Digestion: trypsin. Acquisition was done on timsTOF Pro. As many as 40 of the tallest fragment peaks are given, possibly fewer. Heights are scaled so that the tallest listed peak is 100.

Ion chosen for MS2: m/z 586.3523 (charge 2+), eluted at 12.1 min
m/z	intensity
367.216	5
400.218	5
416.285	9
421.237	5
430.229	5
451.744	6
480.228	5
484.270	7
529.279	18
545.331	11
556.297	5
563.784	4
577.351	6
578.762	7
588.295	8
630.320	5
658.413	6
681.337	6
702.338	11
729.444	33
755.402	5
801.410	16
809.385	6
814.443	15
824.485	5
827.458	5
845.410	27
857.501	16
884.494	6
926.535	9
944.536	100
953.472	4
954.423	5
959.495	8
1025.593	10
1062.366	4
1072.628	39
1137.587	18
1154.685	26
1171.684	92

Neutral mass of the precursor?
The m/z less the proton mass (1.00728), all multiplied by 2, is 1170.690 Da.

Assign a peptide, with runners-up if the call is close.
VKSQAIEGLVK, 99%

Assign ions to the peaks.
400.218 = int SQAI; 416.285 = y4; 545.331 = y5; 577.351 = precursor-H2O++; 658.413 = y6; 729.444 = y7; 857.501 = y8; 926.535 = b9; 944.536 = y9; 1025.593 = b10; 1072.628 = y10

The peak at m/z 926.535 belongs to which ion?
m/z 926.535 represents b9, namely the first 9 residues (VKSQAIEGL), charge 1+.

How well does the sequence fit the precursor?
Against the calculated m/z of 586.3559, the error is -6.1 ppm.